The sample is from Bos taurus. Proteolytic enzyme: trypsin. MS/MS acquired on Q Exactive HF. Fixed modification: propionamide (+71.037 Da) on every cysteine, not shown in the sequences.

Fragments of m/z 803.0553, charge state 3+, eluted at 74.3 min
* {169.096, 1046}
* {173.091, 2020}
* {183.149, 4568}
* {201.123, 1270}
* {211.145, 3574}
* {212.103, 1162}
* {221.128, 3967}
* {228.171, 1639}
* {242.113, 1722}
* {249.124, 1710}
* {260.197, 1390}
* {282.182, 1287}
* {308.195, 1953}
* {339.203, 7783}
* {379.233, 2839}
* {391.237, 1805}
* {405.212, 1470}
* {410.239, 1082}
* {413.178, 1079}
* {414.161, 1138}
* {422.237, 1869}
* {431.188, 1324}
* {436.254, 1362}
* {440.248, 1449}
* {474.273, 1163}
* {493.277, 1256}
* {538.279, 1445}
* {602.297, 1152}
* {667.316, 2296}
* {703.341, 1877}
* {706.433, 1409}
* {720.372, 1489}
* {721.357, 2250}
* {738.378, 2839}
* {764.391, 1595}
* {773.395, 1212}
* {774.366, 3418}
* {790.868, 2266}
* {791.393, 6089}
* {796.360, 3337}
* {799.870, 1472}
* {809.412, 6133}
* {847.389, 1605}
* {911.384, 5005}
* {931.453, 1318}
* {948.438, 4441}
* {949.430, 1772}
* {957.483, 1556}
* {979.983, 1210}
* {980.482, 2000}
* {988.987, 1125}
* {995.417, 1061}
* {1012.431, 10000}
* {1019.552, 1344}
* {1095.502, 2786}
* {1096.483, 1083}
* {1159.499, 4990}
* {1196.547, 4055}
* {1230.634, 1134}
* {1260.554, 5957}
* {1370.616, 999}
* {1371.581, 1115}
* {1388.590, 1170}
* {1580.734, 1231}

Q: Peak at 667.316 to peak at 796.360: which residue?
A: The interval measures 129.044 and matches glutamate (E), residue mass 129.043.

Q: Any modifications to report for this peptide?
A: Yes, it carries oxidation on M19.

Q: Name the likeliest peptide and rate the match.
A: ATSNGPPLAPLQTFTDEEM[Oxidation]MIK (prob. 95%)

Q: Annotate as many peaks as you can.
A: 169.096 -> AP internal; 173.091 -> b2; 183.149 -> PL-28 internal; 211.145 -> PL internal; 221.128 -> TF-28 internal; 242.113 -> b3-18; 249.124 -> TF internal; 260.197 -> y2; 282.182 -> PLA internal; 308.195 -> PPL internal; 339.203 -> PLQ internal; 379.233 -> PPLA internal; 391.237 -> y3; 410.239 -> APLQ internal; 413.178 -> b5-18; 414.161 -> b5-17; 431.188 -> b5; 440.248 -> PLQT internal; 474.273 -> y4-64; 667.316 -> y5; 720.372 -> b8-18; 721.357 -> b8-17; 738.378 -> b8; 790.868 -> y13-18^2+; 796.360 -> y6; 799.870 -> y13^2+; 809.412 -> b9; 847.389 -> y7-64; 911.384 -> y7; 931.453 -> y16-18^2+; 948.438 -> y8-64; 979.983 -> y17-18^2+; 980.482 -> y17-17^2+; 988.987 -> y17^2+; 1012.431 -> y8; 1019.552 -> b11; 1095.502 -> y9-64; 1159.499 -> y9; 1196.547 -> y10-64; 1260.554 -> y10; 1371.581 -> y11-17; 1580.734 -> y13-18

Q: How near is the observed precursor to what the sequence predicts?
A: Referenced to the computed m/z of 803.0555, the error is -0.3 ppm.

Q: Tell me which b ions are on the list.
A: b2, b5, b8, b9 and b11.